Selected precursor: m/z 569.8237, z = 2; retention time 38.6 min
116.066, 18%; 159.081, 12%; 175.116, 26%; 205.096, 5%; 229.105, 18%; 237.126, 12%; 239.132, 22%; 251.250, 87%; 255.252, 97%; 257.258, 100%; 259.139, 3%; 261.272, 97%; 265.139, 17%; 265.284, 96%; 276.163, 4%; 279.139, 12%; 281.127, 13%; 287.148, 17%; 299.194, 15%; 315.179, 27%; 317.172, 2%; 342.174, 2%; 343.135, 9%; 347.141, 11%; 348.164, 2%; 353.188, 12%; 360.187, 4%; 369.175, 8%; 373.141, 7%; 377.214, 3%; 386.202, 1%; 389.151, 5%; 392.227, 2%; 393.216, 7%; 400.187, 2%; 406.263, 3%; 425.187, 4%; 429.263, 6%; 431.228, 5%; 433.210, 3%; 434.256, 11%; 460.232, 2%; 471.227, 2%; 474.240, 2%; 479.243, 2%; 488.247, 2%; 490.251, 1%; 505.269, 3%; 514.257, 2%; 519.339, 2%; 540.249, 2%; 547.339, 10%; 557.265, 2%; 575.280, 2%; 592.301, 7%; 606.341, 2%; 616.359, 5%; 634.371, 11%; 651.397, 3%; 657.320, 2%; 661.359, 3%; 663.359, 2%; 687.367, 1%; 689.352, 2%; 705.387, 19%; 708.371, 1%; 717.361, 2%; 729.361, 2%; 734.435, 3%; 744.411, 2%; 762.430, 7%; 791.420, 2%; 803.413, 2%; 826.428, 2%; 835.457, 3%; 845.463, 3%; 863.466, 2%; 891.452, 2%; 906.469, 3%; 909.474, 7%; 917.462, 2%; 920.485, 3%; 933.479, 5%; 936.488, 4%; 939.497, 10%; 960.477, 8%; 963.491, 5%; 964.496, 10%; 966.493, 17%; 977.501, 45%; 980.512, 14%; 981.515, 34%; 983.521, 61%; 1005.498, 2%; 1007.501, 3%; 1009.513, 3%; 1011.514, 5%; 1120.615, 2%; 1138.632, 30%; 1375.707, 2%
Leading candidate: (+304.21)-ELSQTTR - 90%
Formula: C41[13C]7H84N12[15N]2O17
Error: +1.2 ppm
Matched intensity: 14%
Backbone bonds with an ion: 6 of 6
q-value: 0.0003
Protein: T-complex protein 1 subunit theta (Cct8, A0A8C2QC84)
Protein positions: 38-44
Species: Cricetulus griseus
Order not shown by the fragments: none
Labelled peaks: 175.116 is y1+; 259.139 is y2-NH3+; 276.163 is y2+; 360.187 is y3-NH3+; 377.214 is y3+; 406.263 is a1+; 434.256 is b1+; 488.247 is y4-NH3+; 505.269 is y4+; 519.339 is a2+; 547.339 is b2+; 575.280 is y5-NH3+; 592.301 is y5+; 616.359 is b3-H2O+; 634.371 is b3+; 687.367 is y6-H2O+; 705.387 is y6+; 734.435 is a4+; 744.411 is b4-H2O+; 762.430 is b4+; 845.463 is b5-H2O+; 863.466 is b5+; 1138.632 is prec+

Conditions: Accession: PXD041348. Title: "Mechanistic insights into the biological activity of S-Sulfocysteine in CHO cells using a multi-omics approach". Source species: Cricetulus griseus. Cleavage enzyme: trypsin. Instrument: timsTOF Pro.